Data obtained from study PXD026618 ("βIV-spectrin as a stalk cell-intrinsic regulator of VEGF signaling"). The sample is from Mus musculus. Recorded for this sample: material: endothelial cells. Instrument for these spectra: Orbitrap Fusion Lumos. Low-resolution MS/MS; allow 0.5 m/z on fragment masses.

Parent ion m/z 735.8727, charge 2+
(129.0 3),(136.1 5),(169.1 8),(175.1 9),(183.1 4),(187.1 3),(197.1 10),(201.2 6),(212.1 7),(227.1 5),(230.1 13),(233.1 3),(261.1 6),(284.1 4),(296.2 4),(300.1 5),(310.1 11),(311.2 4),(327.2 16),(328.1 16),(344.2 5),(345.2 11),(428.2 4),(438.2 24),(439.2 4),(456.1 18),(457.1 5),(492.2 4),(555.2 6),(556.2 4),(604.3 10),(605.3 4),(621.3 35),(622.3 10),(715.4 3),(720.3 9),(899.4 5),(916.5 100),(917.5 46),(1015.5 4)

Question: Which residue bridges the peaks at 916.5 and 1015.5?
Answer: The two peaks differ by 99.0; this matches valine (V), residue mass 99.1.

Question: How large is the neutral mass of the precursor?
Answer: Neutral mass: 1469.731 Da; formula: (m/z − 1.00728) × 2.

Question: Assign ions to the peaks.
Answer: 175.1 [y1 +R] | 621.3 [y4 +PYW] | 720.3 [y5 +V] | 916.5 [y7 +PV] | 1015.5 [y8 +V] | 227.1 [b2 +(pyro)-QD] | 328.1 [b3 +T] | 456.1 [b4 +Q] | 555.2 [b5 +V] | 344.2 [y2-NH3] | 604.3 [y4-NH3] | 899.4 [y7-NH3] | 310.1 [b3-H2O] | 438.2 [b4-H2O] | 300.1 [a3] | 428.2 [a4] | 136.1 [imm. Y] | 457.1 [b4 13C] | 605.3 [y4-NH3 13C] | 622.3 [y4 13C] | 917.5 [y7 13C]

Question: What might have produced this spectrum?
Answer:
1. (pyro)-QDTQVPVVPYWR [99%]

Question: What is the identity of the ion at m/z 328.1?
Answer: You are looking at b3 at m/z 328.1, which corresponds to the first 3 residues (QDT), charge 1+.

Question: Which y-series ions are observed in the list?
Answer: y1, y4, y5, y7 and y8.

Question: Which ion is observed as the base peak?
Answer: m/z 916.5 is assigned as y7, that is, the last 7 residues (PVVPYWR), charge 1+.